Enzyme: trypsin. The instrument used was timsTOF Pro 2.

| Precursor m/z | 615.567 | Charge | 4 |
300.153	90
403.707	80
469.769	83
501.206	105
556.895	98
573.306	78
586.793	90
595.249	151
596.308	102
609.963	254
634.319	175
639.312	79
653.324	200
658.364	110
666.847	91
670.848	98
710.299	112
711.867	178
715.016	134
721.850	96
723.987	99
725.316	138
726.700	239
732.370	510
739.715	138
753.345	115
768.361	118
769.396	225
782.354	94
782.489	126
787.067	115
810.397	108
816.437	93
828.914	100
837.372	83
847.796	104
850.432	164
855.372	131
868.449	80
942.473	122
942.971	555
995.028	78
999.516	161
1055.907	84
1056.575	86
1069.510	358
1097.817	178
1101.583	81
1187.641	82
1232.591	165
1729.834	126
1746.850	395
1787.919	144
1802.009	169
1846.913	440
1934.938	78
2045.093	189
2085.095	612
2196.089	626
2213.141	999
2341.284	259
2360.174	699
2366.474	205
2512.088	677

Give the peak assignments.
y5 = 653.32; y6 +N[+0.9840] = 768.36; y7 +S = 855.37; y9 +TL = 1069.51; y15 = 1787.92; y16 2+ +P = 942.97; y17 2+ +L = 999.52; y18 +S = 2085.10; y19 +Q = 2213.14; y20 +F = 2360.17; y7-H2O = 837.37; y19-NH3 = 2196.09

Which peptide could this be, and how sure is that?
{"VFQSLPHENKPLTLSN[+0.9840]YQTNK": "very likely"}

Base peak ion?
That peak, m/z 2213.141, is y19: the last 19 residues (QSLPHENKPLTLSNYQTNK), charge 1+.

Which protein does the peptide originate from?
Cystatin-B (CSTB, P04080), residues 69 to 89.

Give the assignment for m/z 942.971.
What appears at m/z 942.971 is y16 2+, namely the last 16 residues (PHENKPLTLSNYQTNK), charge 2+.

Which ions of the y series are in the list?
y5, y6, y7, y9, y15, y16, y17, y18, y19 and y20.